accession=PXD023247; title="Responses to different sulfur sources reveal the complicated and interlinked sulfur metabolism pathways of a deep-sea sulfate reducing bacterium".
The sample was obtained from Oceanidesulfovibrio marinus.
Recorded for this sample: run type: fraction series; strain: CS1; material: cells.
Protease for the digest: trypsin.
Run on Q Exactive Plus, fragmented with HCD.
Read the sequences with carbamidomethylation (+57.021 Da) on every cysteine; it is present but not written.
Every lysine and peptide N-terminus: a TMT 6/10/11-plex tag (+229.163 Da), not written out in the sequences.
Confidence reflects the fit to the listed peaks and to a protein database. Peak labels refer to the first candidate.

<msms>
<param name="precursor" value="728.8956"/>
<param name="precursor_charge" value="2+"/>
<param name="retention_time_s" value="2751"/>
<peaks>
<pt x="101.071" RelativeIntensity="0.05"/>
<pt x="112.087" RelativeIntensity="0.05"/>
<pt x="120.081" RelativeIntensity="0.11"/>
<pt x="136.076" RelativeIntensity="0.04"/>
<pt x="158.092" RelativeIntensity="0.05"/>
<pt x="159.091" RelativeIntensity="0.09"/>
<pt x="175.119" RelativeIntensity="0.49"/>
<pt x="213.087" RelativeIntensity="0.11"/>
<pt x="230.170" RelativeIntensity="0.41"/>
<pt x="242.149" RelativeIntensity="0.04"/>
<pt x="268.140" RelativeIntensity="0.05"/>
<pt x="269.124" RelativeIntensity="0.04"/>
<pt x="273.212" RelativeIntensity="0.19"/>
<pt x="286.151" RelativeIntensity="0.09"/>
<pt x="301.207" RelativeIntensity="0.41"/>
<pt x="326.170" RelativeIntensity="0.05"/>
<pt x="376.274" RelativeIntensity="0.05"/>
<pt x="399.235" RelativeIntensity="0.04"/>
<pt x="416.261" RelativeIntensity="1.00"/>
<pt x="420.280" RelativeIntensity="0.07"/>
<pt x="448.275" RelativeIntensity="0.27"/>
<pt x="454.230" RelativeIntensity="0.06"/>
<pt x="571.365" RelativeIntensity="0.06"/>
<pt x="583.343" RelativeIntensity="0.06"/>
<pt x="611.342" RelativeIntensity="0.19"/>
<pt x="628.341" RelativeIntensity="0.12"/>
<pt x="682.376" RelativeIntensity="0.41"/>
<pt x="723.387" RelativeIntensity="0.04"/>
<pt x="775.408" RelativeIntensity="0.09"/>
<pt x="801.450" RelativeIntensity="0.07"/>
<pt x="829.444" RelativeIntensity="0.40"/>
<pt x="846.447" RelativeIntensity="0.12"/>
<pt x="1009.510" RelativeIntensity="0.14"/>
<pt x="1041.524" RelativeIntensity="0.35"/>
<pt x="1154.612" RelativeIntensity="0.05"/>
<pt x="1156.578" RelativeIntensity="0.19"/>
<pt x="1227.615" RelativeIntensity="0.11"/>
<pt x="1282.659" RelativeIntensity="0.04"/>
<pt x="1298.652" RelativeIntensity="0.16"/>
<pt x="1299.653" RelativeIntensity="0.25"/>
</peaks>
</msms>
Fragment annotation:
m/z 175.119: y1 +R
m/z 416.261: y3 +LQ
m/z 628.341: y5 +PD
m/z 775.408: y6 +F
m/z 846.447: y7 +A
m/z 1009.510: y8 +Y
m/z 1156.578: y9 +F
m/z 301.207: b1 +A
m/z 448.275: b2 +F
m/z 611.342: b3 +Y
m/z 682.376: b4 +A
m/z 829.444: b5 +F
m/z 1041.524: b7 +PD
m/z 1154.612: b8 +L
m/z 1282.659: b9 +Q
m/z 158.092: y1-17
m/z 286.151: y2-17
m/z 399.235: y3-17
m/z 273.212: a1
m/z 420.280: a2
m/z 583.343: a3
m/z 801.450: a5
m/z 213.087: internal PD
m/z 242.149: internal LQ
m/z 326.170: internal PDL
m/z 454.230: internal PDLQ
m/z 101.071: imm(Q)
m/z 112.087: imm(R-17)
m/z 120.081: imm(F)
m/z 136.076: imm(Y)
m/z 230.170: whole tag
Peptide: AFYAFPDLQR
Assignment confidence: firm
Modifications: only the fixed ones
Theoretical neutral mass: 1455.7713 Da
Mass error: +3.6 ppm
Intensity explained: 87%
Bonds covered: 8 of 9
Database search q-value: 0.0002
Residues whose order the peaks leave open: P6-D7